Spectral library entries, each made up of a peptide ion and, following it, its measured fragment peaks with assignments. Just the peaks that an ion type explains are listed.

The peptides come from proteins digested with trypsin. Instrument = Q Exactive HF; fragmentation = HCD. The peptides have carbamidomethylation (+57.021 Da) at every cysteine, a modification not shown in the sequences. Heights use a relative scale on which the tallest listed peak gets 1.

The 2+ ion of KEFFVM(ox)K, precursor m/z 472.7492
752.397 | 1.000 "y6-64" / 687.355 | 0.940 "y5" / 294.148 | 0.732 "y2" / 623.355 | 0.668 "a5" / 816.397 | 0.628 "y6" / 240.134 | 0.458 "b2-18" / 440.750 | 0.437 "prec-64^2+" / 230.150 | 0.395 "a2" / 241.118 | 0.333 "b2-17" / 540.284 | 0.326 "y4" /
258.145 | 0.316 "b2" / 393.217 | 0.308 "y3" / 651.350 | 0.296 "b5" / 464.237 | 0.292 "prec-17^2+" / 329.217 | 0.280 "y3-64" / 424.186 | 0.250 "internal EFF" / 734.383 | 0.249 "b6-64" / 552.283 | 0.207 "b4" / 276.137 | 0.197 "y2-18" / 798.387 | 0.184 "b6" /
405.213 | 0.182 "b3"
Confidence: confident, 99%